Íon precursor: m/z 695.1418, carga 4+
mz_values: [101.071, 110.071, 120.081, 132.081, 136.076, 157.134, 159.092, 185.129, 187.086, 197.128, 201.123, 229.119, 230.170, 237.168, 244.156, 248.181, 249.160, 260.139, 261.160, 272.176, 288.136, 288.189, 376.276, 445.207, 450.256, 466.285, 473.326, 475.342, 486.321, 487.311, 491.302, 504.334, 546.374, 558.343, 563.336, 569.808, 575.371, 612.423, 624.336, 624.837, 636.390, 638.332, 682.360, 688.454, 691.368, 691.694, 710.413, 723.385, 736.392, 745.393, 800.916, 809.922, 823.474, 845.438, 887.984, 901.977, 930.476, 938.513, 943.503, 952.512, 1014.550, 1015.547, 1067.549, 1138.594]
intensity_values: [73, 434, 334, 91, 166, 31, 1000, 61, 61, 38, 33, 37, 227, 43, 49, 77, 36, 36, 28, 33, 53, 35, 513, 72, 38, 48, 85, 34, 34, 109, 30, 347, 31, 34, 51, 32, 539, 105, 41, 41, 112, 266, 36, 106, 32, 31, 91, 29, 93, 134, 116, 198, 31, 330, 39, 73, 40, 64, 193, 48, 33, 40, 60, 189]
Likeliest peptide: (+229.16)-GYIFIDEAHITEALTWLAQK(+229.16)
Certainty: 90%
Alternatives: none close
Calculated monoisotopic mass: 2776.5205 Da
Matched intensity: 83%
Protein: Alpha-2-macroglobulin (A2M, Q7SIH1)
Residues: 1091-1110
Identified fragments:
immonium W 159.09
y3 575.37
y1 376.28
immonium H 110.07
y2 504.33
immonium F 120.08
b13 2+ 845.44
b9 2+ 638.33
cleaved tag 230.17
b12 2+ 809.92
b15-H2O 2+ 943.50
b8 1138.59
immonium Y 136.08
b11 2+ 745.39
b12-H2O 2+ 800.92
y2-NH3 487.31
y4 688.45
b11-H2O 2+ 736.39
b4 710.41
b14 2+ 901.98
immonium Q 101.07
b6 938.51
int(AL) 185.13
b7 1067.55
int(TW) 288.14
b3 563.34
y2-NH3 2+ 244.16
b15 2+ 952.51
b2 450.26
int(ID) 229.12
int(TW-CO) 260.14
y3 2+ 288.19
y2-H2O 486.32
y3-NH3 558.34
int(ID-CO) 201.12
int(AL-CO) 157.13
int(IF) 261.16

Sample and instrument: The origin of the sample is Bos taurus. Experimental condition: material: serum; time: 12-24 h after calving; mixed groups: retained placenta and physiologic puerperium samples plus pooled internal standard. The protein sample was treated with trypsin for digestion. The data come from Q Exactive.